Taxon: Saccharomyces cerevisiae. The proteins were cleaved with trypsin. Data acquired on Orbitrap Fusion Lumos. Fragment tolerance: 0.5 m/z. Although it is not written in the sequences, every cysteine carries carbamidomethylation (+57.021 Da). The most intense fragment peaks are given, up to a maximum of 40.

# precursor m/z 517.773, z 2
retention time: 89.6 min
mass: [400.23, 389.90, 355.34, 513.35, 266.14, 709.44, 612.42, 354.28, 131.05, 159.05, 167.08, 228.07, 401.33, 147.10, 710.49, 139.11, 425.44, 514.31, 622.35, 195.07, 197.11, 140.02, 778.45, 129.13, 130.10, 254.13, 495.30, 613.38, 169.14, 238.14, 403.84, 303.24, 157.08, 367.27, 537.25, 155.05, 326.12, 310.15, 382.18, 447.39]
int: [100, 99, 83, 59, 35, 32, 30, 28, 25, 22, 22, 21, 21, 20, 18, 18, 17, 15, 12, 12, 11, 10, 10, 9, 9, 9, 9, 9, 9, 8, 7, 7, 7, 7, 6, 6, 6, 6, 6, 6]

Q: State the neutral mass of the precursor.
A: It is 1033.531 Da, since (m/z − 1.00728) × 2 gives that value.

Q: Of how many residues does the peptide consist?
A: The peptide is 10 residues long.

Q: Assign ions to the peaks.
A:
y1	147.10
y3	303.24
y4	400.23
y5	513.35
y6	612.42
y7	709.44
y7^2	355.34
b2	159.05
b3	326.12
y1-18	129.13
y4-18	382.18
y5-18	495.30
y8-98	778.45
y8-98^2	389.90
y9-98^2	425.44
b3-98	228.07
b6-98	537.25
a2	131.05
y4+i	401.33
y5+i	514.31
y6+i	613.38
y7+i	710.49

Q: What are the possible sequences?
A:
#1 SAS[Phospho]PVLPGVK | 99%

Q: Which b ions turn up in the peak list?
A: b2 and b3.

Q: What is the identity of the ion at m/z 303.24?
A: m/z 303.24: y3, the last 3 residues (GVK), charge 1+.

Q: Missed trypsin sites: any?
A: No, none.

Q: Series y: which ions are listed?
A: y1, y3, y4, y5, y6 and y7.